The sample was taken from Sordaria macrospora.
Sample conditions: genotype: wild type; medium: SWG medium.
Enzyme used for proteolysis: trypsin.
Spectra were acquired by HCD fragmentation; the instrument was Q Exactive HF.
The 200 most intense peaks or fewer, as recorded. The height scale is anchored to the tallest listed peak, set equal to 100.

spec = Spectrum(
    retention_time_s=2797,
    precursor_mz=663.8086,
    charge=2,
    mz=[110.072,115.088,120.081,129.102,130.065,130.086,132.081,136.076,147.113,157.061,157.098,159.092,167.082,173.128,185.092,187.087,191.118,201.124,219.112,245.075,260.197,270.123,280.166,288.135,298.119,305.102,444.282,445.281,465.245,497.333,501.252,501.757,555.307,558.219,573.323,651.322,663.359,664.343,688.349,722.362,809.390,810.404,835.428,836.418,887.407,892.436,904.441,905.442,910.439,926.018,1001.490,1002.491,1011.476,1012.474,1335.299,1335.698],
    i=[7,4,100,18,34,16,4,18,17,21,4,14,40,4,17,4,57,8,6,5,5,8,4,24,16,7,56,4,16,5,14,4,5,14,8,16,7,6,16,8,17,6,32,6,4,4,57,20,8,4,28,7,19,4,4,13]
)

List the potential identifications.
* EWTTSAWNGFK	99%

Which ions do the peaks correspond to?
120.081 imm F, 129.102 y1-H2O, 130.086 y1-NH3, 147.113 y1, 159.092 imm W, 288.135 a2, 298.119 b2-H2O, 465.245 y4, 651.322 y5, 722.362 y6, 809.390 y7, 892.436 y8-H2O, 910.439 y8, 1011.476 y9, 1012.474 y9 M+1

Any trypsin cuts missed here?
None were missed.

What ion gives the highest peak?
The ion imm F accounts for m/z 120.081: the immonium ion of phenylalanine.

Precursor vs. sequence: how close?
Using the theoretical m/z of 663.8093, one obtains an error of -1.1 ppm.

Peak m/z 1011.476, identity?
m/z: 1011.476 | Ion: y9 | Description: the last 9 residues (TTSAWNGFK), charge 1+